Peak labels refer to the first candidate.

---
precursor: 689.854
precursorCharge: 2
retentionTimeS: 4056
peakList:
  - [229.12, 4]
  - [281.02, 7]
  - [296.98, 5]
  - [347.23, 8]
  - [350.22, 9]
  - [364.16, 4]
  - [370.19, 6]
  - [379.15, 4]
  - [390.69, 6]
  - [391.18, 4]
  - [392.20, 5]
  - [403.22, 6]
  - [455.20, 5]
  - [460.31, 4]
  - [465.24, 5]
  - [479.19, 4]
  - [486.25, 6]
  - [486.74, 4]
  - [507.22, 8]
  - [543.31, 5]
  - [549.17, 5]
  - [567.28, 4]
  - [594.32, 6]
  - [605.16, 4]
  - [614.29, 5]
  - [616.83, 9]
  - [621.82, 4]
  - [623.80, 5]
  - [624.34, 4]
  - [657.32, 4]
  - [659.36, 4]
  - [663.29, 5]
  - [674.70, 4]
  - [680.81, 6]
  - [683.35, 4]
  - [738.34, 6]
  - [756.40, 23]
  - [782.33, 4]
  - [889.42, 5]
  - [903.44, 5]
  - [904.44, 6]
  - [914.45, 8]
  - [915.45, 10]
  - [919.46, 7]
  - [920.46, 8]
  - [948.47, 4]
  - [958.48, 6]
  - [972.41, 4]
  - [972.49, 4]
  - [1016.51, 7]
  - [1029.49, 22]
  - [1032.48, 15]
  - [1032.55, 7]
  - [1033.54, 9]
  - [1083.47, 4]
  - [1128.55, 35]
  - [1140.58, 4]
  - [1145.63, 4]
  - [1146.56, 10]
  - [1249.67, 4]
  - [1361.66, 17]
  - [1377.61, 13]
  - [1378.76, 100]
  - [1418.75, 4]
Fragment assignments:
y3	347.23
y8	914.45
y9	1029.49
y10	1128.55
b3	350.22
b4	465.24
b8	903.44
b9	1032.48
b7-H2O	738.34
Leading candidate: HIVDGFSFELSK [0.90]
Elemental formula: C64H95N15O19
Bond coverage: 5 of 11
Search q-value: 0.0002
Taxon: Escherichia coli

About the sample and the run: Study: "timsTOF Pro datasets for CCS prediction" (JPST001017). The sample was sourced from Escherichia coli. Sample details: run type: fraction series; extract: tryptic digest, SCX StageTip fractionation; fraction: SCX fraction 2. Digested with trypsin. Data acquired on timsTOF Pro.